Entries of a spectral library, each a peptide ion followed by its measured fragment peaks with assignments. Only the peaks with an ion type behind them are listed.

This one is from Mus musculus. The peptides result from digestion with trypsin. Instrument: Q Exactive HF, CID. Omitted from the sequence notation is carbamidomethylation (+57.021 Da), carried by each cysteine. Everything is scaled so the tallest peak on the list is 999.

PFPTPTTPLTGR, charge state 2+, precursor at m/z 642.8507
245.13 70 b2
443.23 41 b4
463.26 53 y9-H2O++
543.32 217 y5
594.32 165 y11++
633.85 85 prec-H2O++
745.42 234 y7
842.47 999 y8
943.52 149 y9
1022.56 59 y10-H2O
1040.57 904 y10
Confidence: confident, 99%